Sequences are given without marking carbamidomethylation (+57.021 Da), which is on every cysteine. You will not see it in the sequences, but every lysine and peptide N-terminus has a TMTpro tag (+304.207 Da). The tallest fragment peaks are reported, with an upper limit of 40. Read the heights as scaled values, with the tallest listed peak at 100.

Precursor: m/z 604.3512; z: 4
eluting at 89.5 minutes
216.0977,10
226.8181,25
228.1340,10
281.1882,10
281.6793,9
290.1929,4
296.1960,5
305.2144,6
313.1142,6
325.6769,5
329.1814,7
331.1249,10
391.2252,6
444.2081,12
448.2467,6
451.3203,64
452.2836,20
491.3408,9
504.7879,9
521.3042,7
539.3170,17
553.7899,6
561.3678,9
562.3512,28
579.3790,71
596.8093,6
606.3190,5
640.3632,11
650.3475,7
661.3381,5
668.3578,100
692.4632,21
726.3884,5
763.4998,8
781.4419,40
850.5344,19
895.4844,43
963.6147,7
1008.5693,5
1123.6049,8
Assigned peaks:
216.0977 internal SQ
228.1340 internal LN
281.6793 y2-NH3^2
290.1929 y2^2
305.2144 intact tag
313.1142 internal DSQ-H2O
329.1814 internal SQL
331.1249 internal DSQ
444.2081 internal SELN
451.3203 y1
452.2836 b1
521.3042 b2-H2O
539.3170 b2
561.3678 y2-H2O
562.3512 y2-NH3
579.3790 y2
640.3632 a3
650.3475 b3-H2O
668.3578 b3
692.4632 y3
763.4998 y4
781.4419 b4
850.5344 y5
895.4844 b5
963.6147 y6
1008.5693 b6
1123.6049 b7
Peptide matches:
* FSELNLDSQLLSAIQK 99%
Modified residues: only the fixed ones; Precursor error: +1.8 ppm; Intensity explained: 85%; Bonds covered: 13 of 15; Protein match: ATP-dependent RNA helicase (rhlB, Q6MHS8); Protein positions: 3-18; Neutral mass: 2413.376 Da; Order not shown by the fragments: S8-L10

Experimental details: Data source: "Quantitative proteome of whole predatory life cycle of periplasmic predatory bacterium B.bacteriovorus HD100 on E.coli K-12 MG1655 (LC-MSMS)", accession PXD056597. The sample comes from Bdellovibrio bacteriovorus HD100. The proteins were cleaved with trypsin. The measurements were made on Orbitrap Fusion Lumos.